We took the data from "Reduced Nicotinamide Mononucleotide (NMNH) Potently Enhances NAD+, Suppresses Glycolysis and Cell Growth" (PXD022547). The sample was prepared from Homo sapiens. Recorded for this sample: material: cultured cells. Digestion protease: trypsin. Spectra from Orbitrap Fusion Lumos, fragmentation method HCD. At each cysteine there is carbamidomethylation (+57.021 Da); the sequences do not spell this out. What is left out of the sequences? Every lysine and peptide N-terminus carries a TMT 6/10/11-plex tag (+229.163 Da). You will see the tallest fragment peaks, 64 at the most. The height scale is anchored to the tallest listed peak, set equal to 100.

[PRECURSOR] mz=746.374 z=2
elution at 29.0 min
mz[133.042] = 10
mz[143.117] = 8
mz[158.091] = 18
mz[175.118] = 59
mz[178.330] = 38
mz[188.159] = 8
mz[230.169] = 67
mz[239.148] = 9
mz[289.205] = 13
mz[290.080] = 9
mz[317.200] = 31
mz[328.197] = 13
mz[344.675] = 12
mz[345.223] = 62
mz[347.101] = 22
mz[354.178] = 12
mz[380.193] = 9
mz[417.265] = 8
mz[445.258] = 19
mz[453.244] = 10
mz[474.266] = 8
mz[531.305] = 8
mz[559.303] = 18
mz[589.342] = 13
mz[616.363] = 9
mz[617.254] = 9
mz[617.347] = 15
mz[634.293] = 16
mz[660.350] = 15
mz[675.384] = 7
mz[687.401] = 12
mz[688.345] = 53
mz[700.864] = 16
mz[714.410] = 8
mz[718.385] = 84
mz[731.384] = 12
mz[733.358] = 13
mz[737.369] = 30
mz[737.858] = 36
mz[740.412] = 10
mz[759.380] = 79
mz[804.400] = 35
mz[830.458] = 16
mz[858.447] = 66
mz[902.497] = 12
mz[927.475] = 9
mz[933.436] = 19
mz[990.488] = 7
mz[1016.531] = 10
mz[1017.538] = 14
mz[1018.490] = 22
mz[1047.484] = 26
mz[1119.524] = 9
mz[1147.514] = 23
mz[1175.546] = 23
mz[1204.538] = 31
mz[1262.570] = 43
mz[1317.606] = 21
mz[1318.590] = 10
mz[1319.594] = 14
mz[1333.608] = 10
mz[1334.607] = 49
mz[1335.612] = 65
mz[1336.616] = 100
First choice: SQNEAVCEGLR
Posterior probability: 0.99
Lower-ranked matches: none
Theoretical neutral mass: 1490.7350 Da
Explained intensity: 55%
Bonds covered: 10 of 10
Protein: Protein regulator of cytokinesis 1 (PRC1, O43663)
Precursor neutral mass: 1490.733 Da
Order not fixed by the main ion series: none
Fragment matches: 175.118 is y1+ +R | 345.223 is y3+ +GL | 474.266 is y4+ +E | 634.293 is y5+ +C | 733.358 is y6+ +V | 804.400 is y7+ +A | 933.436 is y8+ +E | 1047.484 is y9+ +N | 1175.546 is y10+ +Q | 317.200 is b1+ +S | 445.258 is b2+ +Q | 559.303 is b3+ +N | 688.345 is b4+ +E | 759.380 is b5+ +A | 858.447 is b6+ +V | 1147.514 is b8+ +CE | 1204.538 is b9+ +G | 158.091 is y1-NH3+ | 328.197 is y3-NH3+ | 289.205 is a1+ | 417.265 is a2+ | 531.305 is a3+ | 660.350 is a4+ | 731.384 is a5+ | 1119.524 is a8+ | 737.369 is p-H2O++ | 737.858 is p-NH3++ | 290.080 is internal-CE | 347.101 is internal-CEG | 133.042 is imm. C(cam) | 230.169 is tag ion